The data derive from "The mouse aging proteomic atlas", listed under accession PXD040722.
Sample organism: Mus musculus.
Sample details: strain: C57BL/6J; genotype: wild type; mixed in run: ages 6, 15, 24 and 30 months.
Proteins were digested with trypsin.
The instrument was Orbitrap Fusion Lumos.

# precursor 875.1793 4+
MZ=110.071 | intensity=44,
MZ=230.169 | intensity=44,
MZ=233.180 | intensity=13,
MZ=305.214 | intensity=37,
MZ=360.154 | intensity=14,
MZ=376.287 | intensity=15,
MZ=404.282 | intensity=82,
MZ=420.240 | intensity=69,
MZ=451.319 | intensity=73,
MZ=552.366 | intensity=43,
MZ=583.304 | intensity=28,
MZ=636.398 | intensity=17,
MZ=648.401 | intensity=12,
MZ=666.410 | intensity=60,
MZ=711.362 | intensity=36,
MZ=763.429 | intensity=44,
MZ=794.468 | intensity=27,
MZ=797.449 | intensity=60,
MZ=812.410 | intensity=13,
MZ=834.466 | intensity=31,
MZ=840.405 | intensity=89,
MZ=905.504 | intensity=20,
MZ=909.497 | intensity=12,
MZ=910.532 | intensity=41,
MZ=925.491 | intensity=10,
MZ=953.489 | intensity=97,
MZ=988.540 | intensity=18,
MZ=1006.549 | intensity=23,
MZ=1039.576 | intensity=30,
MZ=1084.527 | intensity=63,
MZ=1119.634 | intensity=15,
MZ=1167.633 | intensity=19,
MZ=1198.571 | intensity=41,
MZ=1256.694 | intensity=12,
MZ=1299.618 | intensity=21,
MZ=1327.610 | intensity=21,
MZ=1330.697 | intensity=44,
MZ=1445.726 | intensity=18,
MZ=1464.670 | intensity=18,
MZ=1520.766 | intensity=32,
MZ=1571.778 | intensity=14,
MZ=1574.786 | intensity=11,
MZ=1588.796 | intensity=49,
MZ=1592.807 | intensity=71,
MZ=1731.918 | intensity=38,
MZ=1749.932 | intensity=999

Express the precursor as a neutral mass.
Neutral mass = 4 × (m/z − 1.00728) = 3496.688 Da.

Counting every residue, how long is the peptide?
28 residues.

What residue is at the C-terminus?
Lysine (K)

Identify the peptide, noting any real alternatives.
[TMTpro]-VPFDAATLHTSTAM[Oxidation]AAQHGMDDDGTGQK[TMTpro] (prob. 0.99)

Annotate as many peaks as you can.
110.07 -> immonium H | 305.21 -> whole tag | 360.15 -> internal PFD | 376.29 -> a1 | 404.28 -> b1 | 451.32 -> y1 | 636.40 -> y3 | 648.40 -> b3 | 763.43 -> b4 | 794.47 -> y5 | 834.47 -> b5 | 905.50 -> b6 | 909.50 -> y6 | 953.49 -> b16^2 | 988.54 -> b7-H2O | 1006.55 -> b7 | 1119.63 -> b8 | 1256.69 -> b9 | 1327.61 -> y10 | 1464.67 -> y11

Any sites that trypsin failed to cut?
The peptide contains none.

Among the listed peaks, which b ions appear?
b1, b3, b4, b5, b6, b7, b8, b9 and b16.

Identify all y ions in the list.
y1, y3, y5, y6, y10 and y11.

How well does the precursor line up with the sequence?
Using the theoretical m/z of 875.1785, one obtains an error of +0.9 ppm.